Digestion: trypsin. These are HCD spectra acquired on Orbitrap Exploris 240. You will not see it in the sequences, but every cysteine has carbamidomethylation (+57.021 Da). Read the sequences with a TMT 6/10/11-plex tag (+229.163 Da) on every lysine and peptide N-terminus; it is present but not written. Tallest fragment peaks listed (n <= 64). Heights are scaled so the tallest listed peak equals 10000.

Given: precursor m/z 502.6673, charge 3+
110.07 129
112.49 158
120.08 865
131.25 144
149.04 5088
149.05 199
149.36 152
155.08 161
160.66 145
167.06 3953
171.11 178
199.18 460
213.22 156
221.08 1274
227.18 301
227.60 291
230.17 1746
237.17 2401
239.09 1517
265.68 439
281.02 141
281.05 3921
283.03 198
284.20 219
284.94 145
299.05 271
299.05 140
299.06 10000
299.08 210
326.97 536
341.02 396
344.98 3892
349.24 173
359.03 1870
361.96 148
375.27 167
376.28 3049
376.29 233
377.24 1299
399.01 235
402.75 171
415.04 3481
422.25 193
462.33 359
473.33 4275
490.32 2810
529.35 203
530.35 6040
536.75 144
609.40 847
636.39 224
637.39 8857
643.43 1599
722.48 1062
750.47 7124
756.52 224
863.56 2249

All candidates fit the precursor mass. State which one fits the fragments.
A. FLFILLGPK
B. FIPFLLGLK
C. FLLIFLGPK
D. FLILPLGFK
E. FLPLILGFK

A, i.e. FLFILLGPK. Matching the b and y ions to the spectrum gives 12 for A, 3 for B, 9 for C, 3 for D and 3 for E.

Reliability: 0.99
Matched peaks: {"376.28": "y1", "473.33": "y2", "237.17": "y2^2", "530.35": "y3", "265.68": "y3^2", "643.43": "y4", "756.52": "y5", "377.24": "b1", "490.32": "b2", "637.39": "b3", "750.47": "b4", "863.56": "b5", "349.24": "a1", "462.33": "a2", "609.40": "a3", "722.48": "a4", "155.08": "int(GP)", "171.11": "int(LG)", "199.18": "int(IL-CO)", "227.18": "int(IL)", "284.20": "int(LLG)", "120.08": "imm(F)", "230.17": "cleaved tag"}